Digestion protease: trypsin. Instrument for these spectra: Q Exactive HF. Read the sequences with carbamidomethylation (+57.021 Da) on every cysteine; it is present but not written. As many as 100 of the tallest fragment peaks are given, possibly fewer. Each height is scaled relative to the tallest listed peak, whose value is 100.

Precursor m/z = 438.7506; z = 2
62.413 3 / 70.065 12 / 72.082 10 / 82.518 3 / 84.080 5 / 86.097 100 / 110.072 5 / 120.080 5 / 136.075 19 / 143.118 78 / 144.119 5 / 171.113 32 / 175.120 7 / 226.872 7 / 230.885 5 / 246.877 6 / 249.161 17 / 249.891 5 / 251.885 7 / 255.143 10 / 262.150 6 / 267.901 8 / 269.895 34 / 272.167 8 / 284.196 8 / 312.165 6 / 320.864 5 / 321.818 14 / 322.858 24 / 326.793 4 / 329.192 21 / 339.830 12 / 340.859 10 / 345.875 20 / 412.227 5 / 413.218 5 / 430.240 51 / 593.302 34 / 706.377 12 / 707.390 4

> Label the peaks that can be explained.
175.120 y1 +R, 272.167 y2 +P, 329.192 y3 +G, 430.240 y4 +T, 593.302 y5 +Y, 706.377 y6 +L, 171.113 b2 +GL, 284.196 b3 +L, 255.143 y2-NH3, 312.165 y3-NH3, 412.227 y4-H2O, 413.218 y4-NH3, 143.118 a2, 70.065 immonium P, 86.097 immonium L/I, 136.075 immonium Y, 144.119 a2+i

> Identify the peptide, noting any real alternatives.
GLLYTGPR
Confidence in the match: 99%
Other candidates: none